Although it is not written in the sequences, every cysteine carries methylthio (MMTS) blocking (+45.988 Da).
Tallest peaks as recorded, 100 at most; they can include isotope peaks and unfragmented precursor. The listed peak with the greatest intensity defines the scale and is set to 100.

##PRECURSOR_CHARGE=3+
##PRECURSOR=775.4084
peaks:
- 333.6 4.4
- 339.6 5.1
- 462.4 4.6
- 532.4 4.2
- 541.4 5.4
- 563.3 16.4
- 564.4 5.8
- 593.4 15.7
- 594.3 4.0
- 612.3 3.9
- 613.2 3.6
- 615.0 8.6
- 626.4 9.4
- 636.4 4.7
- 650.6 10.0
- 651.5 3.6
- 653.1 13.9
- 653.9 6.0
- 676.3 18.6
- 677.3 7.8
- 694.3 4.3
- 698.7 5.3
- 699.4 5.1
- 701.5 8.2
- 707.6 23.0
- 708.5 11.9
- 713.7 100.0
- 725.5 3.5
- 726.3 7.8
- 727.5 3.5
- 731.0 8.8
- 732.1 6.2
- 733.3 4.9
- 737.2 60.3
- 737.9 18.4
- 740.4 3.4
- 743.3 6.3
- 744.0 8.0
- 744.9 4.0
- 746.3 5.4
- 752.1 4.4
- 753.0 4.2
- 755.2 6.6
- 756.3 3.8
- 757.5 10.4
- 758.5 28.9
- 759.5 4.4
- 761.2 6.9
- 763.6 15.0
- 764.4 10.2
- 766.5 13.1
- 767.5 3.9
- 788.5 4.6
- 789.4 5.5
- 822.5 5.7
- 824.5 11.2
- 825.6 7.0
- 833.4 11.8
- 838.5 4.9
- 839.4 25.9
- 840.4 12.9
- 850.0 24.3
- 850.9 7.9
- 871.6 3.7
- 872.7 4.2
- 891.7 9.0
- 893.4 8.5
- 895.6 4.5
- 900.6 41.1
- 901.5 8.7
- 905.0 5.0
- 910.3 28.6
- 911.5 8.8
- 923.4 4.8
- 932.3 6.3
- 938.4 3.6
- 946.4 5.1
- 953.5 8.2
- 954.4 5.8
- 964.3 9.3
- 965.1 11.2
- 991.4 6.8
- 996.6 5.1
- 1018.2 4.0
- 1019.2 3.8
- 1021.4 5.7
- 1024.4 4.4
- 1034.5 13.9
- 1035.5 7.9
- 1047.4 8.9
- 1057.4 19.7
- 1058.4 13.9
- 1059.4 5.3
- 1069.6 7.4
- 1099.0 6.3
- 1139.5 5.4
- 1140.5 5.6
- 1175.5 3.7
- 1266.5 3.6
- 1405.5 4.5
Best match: DAPLKTPVTTDKFAYLTETGR
Confidence in the match: 99%
Other contenders: none
Theoretical neutral mass: 2323.2060 Da
Precursor mass error: -1.1 ppm
Share of listed intensity explained: 47%
Bond coverage: 15 of 20
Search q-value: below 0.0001
From protein: Electron transfer flavoprotein-ubiquinone oxidoreductase (BEMITA_LOCUS167, A0AAI8UPP6)
Species: Bemisia tabaci
Observed mass: 2323.203 Da
Annotated peaks: 563.3: y5; 564.4: y5 isotope; 593.4: y10^2; 626.4: b6; 676.3: y6; 677.3: y6 isotope; 701.5: y12^2; 713.7: y19^3; 737.2: y20^3; 822.5: b8; 839.4: y7; 840.4: y7 isotope; 850.0: y15^2; 893.4: y8-NH3; 900.6: y16^2; 910.3: y8; 911.5: y8 isotope; 964.3: y17^2; 1024.4: b10; 1047.4: b19^2; 1057.4: y9; 1058.4: y9 isotope; 1069.6: y19^2; 1139.5: b11

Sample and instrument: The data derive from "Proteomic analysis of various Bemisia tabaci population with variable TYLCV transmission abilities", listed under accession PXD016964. Material from Bemisia tabaci was analysed. Experimental condition: material: whole adult insects; medium: cotton seedlings. For digestion, trypsin was used. The spectra were recorded on LTQ Orbitrap Velos. Fragment masses are of low resolution, good to about 0.5 m/z.